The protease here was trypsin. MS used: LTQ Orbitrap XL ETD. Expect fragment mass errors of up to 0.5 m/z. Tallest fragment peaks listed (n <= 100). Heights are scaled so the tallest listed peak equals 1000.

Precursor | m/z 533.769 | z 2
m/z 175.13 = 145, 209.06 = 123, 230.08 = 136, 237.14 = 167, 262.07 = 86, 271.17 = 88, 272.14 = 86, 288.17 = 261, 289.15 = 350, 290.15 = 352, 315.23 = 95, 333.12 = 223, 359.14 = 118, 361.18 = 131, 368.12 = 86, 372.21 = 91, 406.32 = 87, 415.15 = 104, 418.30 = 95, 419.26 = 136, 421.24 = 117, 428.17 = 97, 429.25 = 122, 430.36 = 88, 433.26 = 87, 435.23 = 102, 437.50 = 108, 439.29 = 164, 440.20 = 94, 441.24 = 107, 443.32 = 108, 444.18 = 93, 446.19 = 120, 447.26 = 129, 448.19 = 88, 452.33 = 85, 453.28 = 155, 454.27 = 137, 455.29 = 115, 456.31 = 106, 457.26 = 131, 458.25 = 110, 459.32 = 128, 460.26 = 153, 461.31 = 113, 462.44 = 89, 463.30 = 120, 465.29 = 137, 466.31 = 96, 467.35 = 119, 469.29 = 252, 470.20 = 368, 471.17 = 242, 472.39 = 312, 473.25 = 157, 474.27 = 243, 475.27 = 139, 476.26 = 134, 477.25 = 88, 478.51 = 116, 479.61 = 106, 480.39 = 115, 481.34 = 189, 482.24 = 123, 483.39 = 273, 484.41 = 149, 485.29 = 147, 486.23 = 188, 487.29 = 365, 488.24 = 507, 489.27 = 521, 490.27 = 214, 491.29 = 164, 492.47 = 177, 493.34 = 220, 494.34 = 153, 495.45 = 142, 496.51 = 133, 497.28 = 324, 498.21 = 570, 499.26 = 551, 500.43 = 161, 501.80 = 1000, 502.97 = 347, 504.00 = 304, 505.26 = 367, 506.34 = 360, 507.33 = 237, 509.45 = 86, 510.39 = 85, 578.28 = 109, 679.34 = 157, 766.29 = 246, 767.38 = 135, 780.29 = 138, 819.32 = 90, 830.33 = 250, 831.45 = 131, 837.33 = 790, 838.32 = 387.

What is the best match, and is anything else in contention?
TKGTTSMGQR
Confidence in the match: 0.99

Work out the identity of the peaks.
175.13 -> y1+; 230.08 -> b2+; 489.27 -> b5+; 490.27 -> b5+ 13C; 578.28 -> y5+; 679.34 -> y6+; 780.29 -> y7+; 837.33 -> y8+; 838.32 -> y8+ 13C